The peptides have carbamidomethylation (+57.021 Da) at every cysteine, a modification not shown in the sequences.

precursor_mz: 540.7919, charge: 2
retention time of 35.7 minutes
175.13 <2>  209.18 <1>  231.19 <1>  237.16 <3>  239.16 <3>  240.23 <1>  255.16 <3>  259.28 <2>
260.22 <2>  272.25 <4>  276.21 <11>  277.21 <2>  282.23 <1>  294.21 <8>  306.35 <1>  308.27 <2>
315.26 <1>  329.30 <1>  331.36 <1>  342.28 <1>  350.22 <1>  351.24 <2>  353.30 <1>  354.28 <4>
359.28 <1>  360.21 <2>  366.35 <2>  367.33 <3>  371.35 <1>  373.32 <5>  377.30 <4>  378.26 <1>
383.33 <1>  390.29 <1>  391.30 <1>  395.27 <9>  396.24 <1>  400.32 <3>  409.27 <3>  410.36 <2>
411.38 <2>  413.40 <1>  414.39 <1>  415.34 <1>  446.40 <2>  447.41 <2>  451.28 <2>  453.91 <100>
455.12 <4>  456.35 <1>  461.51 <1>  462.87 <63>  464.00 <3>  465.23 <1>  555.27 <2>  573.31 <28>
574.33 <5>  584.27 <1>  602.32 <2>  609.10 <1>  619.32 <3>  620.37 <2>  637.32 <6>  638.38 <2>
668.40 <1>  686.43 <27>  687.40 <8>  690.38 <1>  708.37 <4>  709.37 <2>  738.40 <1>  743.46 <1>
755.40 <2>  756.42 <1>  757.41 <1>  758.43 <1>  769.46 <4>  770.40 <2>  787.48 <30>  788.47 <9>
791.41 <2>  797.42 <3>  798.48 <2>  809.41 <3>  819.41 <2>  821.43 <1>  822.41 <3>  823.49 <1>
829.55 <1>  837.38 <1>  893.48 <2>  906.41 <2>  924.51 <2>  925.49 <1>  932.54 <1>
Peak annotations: y1 +R 175.13, y2 +P 272.25, y3 +T 373.32, y5 +EA 573.31, y6 +L 686.43, y7 +T 787.48, y8^2 +H 462.87, b3 +GVH 294.21, b4 +T 395.27, b6 +LE 637.32, b7 +A 708.37, b8 +T 809.41, b9 +P 906.41, y2-NH3 255.16, y5-H2O 555.27, y7-H2O 769.46, b3-H2O 276.21, b4-H2O 377.30, b6-H2O 619.32, a4 367.33, b9^2 or y8-H2O^2 453.91, b4-H2O+i 378.26, b4+i 396.24, y5+i 574.33, b6-H2O+i 620.37, b6+i 638.38, y6+i 687.40, b7+i 709.37, y7-H2O+i 770.40, y7+i 788.47
Candidates, best first:
* GVHTLEATPR: very high
Formula: C46H77N15O15; Monoisotopic mass: 1079.5724 Da; Error: -2.9 ppm; Intensity explained: 76%; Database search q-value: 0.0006; Source protein: 3-phosphoshikimate 1-carboxyvinyltransferase (B9G79_02035, A0A1Z3N4W2)

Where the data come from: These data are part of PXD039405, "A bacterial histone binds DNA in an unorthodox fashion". Recorded for this sample: organism: Bdellovibrio bacteriovorus; material: cells; extract: sucrose gradient top fraction (soluble cytosolic proteins); method: LTQ Orbitrap Velos, CID, 120 min stepped gradient. Protease used: trypsin. Tandem mass spectra were obtained by CID. Fragment m/z values are accurate only to about 0.5.